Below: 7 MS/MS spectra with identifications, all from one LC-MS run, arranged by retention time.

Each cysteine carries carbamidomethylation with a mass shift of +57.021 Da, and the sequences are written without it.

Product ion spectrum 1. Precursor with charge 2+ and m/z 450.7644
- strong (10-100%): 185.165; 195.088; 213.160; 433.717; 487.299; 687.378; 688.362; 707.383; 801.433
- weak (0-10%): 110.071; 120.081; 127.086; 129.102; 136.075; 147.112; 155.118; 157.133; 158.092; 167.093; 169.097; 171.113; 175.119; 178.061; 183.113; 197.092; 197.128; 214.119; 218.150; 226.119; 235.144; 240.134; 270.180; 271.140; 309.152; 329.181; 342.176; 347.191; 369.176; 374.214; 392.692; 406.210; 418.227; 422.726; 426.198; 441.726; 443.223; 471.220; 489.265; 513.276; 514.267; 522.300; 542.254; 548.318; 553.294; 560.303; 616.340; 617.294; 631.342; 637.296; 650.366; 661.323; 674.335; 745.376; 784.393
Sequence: VIGAAAAEAK (confidence 0.90)
Peak annotations: 129.10 y1-18, 147.11 y1, 171.11 IG internal, 185.17 a2, 213.16 b2, 218.15 y2, 270.18 b3, 271.14 GAAA internal, 329.18 y3-18, 347.19 y3, 418.23 y4, 489.27 y5, 560.30 y6, 631.34 y7, 688.36 y8, 801.43 y9
Likely interfering peptide: VNAELQAR, 2+, precursor 450.75. Ions: 175.12 y1, 214.12 b2, 374.21 y3, 487.30 y4, 616.34 y5, 687.38 y6

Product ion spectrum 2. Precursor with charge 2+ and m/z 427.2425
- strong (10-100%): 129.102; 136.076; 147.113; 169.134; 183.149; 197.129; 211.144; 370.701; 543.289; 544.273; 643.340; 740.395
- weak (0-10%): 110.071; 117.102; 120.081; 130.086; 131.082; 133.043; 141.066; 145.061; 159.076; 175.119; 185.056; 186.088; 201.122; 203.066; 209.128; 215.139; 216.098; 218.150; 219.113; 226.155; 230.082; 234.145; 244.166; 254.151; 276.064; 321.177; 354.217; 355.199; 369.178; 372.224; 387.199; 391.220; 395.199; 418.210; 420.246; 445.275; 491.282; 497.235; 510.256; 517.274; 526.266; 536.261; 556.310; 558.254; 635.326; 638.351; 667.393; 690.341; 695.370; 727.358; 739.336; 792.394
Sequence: LPVGDQPK (confidence 0.99)
Peak annotations: 129.10 y1-18, 130.09 y1-17, 147.11 y1, 169.13 PV-28 internal, 183.15 a2, 197.13 PV internal, 211.14 b2, 226.16 y2-18, 244.17 y2, 254.15 PVG internal, 355.20 y3-17, 369.18 PVGD internal, 370.70 y7^2+, 372.22 y3, 497.24 PVGDQ internal, 526.27 y5-18, 544.27 y5, 643.34 y6, 690.34 b7-17, 740.40 y7

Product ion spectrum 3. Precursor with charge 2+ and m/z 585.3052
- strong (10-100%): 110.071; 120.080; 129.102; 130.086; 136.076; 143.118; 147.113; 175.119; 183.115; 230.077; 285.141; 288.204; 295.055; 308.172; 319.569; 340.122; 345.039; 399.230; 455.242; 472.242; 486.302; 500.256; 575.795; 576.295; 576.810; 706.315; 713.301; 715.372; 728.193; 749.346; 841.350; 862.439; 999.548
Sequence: AVHFNDTPIR (confidence 0.99)
Peak annotations: 110.07 immonium H, 120.08 immonium F, 143.12 a2, 175.12 y1, 230.08 ND internal, 285.14 b5^2+, 288.20 y2, 308.17 b3, 455.24 b4, 486.30 y4, 500.26 y8^2+, 576.30 prec-18^2+, 715.37 y6, 862.44 y7

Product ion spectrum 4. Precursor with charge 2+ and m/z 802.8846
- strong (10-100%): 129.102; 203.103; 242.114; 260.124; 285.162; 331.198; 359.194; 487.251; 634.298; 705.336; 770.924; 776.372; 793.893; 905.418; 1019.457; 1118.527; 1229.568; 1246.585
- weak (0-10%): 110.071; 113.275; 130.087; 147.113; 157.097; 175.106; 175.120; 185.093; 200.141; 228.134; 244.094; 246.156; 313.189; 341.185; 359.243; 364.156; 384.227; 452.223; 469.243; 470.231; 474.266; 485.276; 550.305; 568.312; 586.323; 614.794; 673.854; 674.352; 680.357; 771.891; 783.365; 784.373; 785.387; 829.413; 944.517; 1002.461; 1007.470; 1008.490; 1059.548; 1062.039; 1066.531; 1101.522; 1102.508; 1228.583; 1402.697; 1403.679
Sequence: TTGVQVNEAACDLAR (confidence 0.90)
Peak annotations: 129.10 GV-28 internal, 157.10 GV internal, 175.11 a2, 175.12 y1, 185.09 b2-18, 200.14 VQ-28 internal, 203.10 b2, 228.13 VQ internal, 242.11 b3-18, 244.09 NE internal, 246.16 y2, 260.12 b3, 331.20 a4, 341.19 b4-18, 359.19 b4, 359.24 y3, 384.23 GVQV internal, 469.24 b5-18, 470.23 b5-17, 474.27 y4, 487.25 b5, 568.31 b6-18, 586.32 b6, 614.79 y11-18^2+, 634.30 y5, 705.34 y6, 776.37 y7, 793.89 prec-18^2+, 829.41 b8, 905.42 y8, 1019.46 y9, 1118.53 y10, 1228.58 y11-18, 1229.57 y11-17, 1246.59 y11

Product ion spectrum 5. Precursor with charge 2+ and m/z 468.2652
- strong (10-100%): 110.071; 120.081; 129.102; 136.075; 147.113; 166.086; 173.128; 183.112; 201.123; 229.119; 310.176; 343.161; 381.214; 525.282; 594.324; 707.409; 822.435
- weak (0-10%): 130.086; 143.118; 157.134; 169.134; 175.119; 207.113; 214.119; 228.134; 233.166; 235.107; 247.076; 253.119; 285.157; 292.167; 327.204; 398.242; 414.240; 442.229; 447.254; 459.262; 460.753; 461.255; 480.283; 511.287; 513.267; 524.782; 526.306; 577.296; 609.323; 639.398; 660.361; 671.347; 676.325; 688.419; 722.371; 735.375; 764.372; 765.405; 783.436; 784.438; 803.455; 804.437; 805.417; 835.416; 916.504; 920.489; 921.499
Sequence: IDLNVAYK (confidence 0.99)
Peak annotations: 129.10 y1-18, 130.09 y1-17, 136.08 immonium Y, 147.11 y1, 201.12 a2, 207.11 AY-28 internal, 214.12 NV internal, 228.13 LN internal, 229.12 b2, 235.11 AY internal, 285.16 NVA internal, 292.17 y2-18, 310.18 y2, 327.20 LNV internal, 343.16 DLN internal, 381.21 y3, 398.24 LNVA internal, 442.23 DLNV internal, 459.26 prec-18^2+, 480.28 y4, 577.30 y5-17, 594.32 y5, 609.32 b6-17, 707.41 y6, 805.42 y7-17, 822.44 y7

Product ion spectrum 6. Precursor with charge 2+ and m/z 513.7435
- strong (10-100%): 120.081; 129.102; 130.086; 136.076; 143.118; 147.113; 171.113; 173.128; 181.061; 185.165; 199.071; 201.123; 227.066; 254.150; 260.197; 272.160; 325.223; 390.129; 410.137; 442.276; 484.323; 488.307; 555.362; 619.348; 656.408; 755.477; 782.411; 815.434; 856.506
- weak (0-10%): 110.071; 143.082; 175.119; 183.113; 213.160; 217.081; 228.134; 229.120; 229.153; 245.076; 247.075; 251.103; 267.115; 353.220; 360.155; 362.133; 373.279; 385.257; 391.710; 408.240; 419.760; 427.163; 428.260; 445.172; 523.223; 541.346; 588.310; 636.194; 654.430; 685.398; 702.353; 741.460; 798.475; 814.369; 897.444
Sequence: EDYMDIIK (confidence 0.99)
Peak annotations: 129.10 y1-18, 130.09 y1-17, 136.08 immonium Y, 147.11 y1, 217.08 a2, 227.07 b2-18, 245.08 b2, 260.20 y2, 373.28 y3, 390.13 b3-18, 391.71 y6^2+, 410.14 DYM internal, 488.31 y4, 523.22 YMDI internal, 619.35 y5, 636.19 b5-18, 782.41 y6, 897.44 y7
Likely interfering peptide: AVDSLVPIGR, 2+, precursor 513.80. Ions: 171.11 b2, 175.12 y1, 442.28 y4, 541.35 y5, 654.43 y6, 741.46 y7

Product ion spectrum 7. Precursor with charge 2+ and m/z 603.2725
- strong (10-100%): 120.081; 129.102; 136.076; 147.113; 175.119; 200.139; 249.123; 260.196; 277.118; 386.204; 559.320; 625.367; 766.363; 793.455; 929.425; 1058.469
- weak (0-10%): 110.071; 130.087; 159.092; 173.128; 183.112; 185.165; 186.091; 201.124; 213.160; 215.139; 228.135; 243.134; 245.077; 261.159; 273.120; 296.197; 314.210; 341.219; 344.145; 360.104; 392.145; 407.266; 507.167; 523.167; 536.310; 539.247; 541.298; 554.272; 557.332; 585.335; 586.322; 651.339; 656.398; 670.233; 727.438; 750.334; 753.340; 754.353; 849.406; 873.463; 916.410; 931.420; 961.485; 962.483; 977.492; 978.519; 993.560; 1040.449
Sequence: FEYDDEFLK (confidence 0.99)
Peak annotations: 120.08 immonium F, 129.10 y1-18, 130.09 y1-17, 136.08 immonium Y, 147.11 y1, 245.08 DE internal, 249.12 a2, 260.20 y2, 261.16 FL internal, 277.12 b2, 360.10 DDE internal, 392.15 DEF internal, 407.27 y3, 523.17 EYDD internal, 536.31 y4, 651.34 y5, 670.23 b5, 766.36 y6, 929.43 y7, 1040.45 y8-18, 1058.47 y8

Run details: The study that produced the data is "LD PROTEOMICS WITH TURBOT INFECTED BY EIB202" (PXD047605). In terms of species, the sample is from Scophthalmus maximus. Conditions of this sample: material: liver lipid droplets; time: 48 hours post-injection; treatment: PBS injection (control). Proteins were subjected to digestion with trypsin. Fragment spectra were generated by HCD and measured on Q Exactive HF.